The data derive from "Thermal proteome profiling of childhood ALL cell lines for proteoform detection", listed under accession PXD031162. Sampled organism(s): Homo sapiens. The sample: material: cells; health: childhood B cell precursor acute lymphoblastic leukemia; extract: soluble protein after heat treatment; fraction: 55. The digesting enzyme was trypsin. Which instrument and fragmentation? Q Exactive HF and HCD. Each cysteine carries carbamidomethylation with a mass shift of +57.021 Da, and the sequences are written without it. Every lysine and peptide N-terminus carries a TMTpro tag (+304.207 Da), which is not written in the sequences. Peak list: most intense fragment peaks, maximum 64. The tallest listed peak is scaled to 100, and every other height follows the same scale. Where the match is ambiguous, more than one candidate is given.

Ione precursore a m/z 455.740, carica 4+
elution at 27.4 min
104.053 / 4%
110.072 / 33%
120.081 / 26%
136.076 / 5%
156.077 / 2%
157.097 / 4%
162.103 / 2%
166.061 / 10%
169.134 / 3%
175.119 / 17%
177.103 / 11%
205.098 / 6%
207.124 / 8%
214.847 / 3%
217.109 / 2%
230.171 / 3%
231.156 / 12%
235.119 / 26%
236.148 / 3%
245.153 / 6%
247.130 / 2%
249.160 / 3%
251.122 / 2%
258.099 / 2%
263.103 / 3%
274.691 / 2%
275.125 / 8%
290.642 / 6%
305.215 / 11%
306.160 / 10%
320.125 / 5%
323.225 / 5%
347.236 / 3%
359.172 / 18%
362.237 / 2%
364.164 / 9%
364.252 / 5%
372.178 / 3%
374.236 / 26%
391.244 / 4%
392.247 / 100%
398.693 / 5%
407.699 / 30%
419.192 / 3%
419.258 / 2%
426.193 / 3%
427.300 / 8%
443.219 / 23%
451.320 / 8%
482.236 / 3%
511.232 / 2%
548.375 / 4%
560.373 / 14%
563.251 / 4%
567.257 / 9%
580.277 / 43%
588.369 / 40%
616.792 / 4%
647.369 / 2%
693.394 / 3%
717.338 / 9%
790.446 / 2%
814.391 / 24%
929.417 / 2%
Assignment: SPVVGFDPHHHMR - 99%
Theoretical neutral mass: 1818.9272 Da
Explained intensity: 78%
Backbone bonds with an ion: 10 of 12
Protein match: Transducin-like enhancer protein 4 (TLE4, Q04727)
Location: 419-431
Species: Homo sapiens
Observed mass: 1818.931 Da
Labelled peaks:
ion	m/z
imm M	104.053
imm H	110.072
imm F	120.081
internal VG	157.097
y1+	175.119
internal GF-CO	177.103
internal GF	205.098
internal PH-CO	207.124
internal PH	235.119
internal HH-CO	247.130
internal FD	263.103
internal HH	275.125
y4++	290.642
intact tag	305.215
y2+	306.160
internal GFD	320.125
y5++	359.172
a1+	364.252
internal PHH	372.178
b1+	392.247
y6++	407.699
internal VGFD	419.192
y3-NH3+	426.193
y3+	443.219
a3+	560.373
y4-NH3+	563.251
y9++	567.257
y4+	580.277
b3+	588.369
y10++	616.792
y5+	717.338
y6+	814.391
y7+	929.417